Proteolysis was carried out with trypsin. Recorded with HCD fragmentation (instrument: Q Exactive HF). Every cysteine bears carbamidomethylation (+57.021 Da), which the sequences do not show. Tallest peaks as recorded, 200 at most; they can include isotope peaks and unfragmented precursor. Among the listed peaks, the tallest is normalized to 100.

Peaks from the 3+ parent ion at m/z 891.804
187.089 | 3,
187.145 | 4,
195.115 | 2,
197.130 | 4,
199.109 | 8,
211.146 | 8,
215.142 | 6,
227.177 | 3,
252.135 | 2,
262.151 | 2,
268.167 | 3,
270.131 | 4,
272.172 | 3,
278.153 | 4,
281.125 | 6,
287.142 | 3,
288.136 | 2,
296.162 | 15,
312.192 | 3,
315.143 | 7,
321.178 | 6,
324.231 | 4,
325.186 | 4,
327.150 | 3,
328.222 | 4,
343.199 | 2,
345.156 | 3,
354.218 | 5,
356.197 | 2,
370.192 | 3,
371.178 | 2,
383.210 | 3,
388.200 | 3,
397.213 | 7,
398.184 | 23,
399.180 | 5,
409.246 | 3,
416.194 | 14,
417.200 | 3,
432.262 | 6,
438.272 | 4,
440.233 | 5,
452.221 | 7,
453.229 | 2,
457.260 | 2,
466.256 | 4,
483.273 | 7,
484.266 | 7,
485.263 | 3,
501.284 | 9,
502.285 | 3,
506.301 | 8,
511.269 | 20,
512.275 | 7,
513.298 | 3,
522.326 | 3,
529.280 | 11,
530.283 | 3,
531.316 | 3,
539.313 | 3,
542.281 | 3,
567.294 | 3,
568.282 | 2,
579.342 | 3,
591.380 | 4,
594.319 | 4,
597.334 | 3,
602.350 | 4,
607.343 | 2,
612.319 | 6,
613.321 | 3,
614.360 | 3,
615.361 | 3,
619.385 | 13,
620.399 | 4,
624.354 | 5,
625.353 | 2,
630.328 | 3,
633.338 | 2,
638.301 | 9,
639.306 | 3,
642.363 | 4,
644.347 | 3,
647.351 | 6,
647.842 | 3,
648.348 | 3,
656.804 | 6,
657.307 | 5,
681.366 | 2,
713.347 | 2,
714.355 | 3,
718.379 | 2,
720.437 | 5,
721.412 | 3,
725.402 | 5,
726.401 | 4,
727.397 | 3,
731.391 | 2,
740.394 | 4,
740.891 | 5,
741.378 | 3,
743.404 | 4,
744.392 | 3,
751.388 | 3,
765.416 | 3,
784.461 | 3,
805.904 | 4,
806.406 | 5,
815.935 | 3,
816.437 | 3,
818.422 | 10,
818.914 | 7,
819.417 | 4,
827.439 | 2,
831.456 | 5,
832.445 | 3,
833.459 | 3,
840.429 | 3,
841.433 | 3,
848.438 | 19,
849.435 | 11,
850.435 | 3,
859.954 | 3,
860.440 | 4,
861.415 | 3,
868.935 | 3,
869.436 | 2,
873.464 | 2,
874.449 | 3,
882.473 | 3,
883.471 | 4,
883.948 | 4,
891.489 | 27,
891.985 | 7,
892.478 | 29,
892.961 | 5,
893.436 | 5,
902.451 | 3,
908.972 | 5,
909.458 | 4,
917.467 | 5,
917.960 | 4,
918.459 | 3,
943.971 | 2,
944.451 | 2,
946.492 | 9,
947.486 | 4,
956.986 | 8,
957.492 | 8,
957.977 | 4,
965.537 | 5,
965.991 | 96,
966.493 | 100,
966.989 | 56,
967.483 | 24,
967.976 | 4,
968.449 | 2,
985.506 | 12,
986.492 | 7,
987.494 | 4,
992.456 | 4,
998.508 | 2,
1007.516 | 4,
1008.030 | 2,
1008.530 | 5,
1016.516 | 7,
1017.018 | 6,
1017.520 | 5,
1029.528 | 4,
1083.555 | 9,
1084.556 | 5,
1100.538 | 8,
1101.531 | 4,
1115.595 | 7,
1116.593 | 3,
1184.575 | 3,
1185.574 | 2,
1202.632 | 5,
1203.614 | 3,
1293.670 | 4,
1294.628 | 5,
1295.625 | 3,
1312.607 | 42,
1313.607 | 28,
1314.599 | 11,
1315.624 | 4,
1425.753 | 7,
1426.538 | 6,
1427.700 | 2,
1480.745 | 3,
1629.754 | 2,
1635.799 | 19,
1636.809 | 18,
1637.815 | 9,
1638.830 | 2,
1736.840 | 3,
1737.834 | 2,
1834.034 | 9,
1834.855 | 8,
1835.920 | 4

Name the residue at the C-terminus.
The residue is lysine (K).

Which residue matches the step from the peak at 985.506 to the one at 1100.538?
That is a gap of 115.032, so it matches aspartate (D) (residue mass 115.027).

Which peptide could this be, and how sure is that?
AGWTIITPPTPIIPDDHPLWMSSK
Confidence: near certain
Also possible: none

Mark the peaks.
321.178 y3, 452.221 y4, 638.301 y5, 751.388 y6, 848.438 y7, 985.506 y8, 1100.538 y9, 1312.607 y11, 656.804 y11^2, 713.347 y12^2, 1635.799 y14, 818.422 y14^2, 868.935 y15^2, 917.467 y16^2, 965.991 y17^2, 1016.516 y18^2, 315.143 b3, 416.194 b4, 529.280 b5, 642.363 b6, 743.404 b7, 860.440 y15-NH3^2, 956.986 y17-H2O^2, 1007.516 y18-H2O^2, 398.184 b4-H2O, 511.269 b5-H2O, 624.354 b6-H2O, 725.402 b7-H2O, 388.200 a4, 501.284 a5, 187.145 internal TI-CO, 195.115 internal PP, 197.130 internal TI-H2O, 199.109 internal TP, 211.146 internal PI, 215.142 internal TI, 227.177 internal II, 278.153 internal TPP-H2O, 288.136 internal WT, 296.162 internal TPP, 312.192 internal ITP, 324.231 internal PII, 328.222 internal TII, 345.156 internal GWT, 397.213 internal TPPT, 409.246 internal ITPP, 506.301 internal PPTPI, 619.385 internal PPTPII, 417.200 b4 13C, 502.285 a5 13C, 512.275 b5-H2O 13C, 530.283 b5 13C, 625.353 b6-H2O 13C, 639.306 y5 13C, 657.307 y11^2 13C, 726.401 b7-H2O 13C, 849.435 y7 13C, 850.435 y7 13C2, 869.436 y15^2 13C, 957.492 y17-H2O^2 13C, 966.493 y17^2 13C, 966.989 y17^2 13C2, 967.483 y17^2 13C3, 1017.018 y18^2 13C, 1017.520 y18^2 13C2, 1313.607 y11 13C, 1314.599 y11 13C2, 1636.809 y14 13C, 1637.815 y14 13C2, 1638.830 y14 13C3

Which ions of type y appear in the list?
y3, y4, y5, y6, y7, y8, y9, y11, y12, y14, y15, y16, y17 and y18.

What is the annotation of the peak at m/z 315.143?
m/z 315.143 is b3: the first 3 residues (AGW), charge 1+.

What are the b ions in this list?
b3, b4, b5, b6 and b7.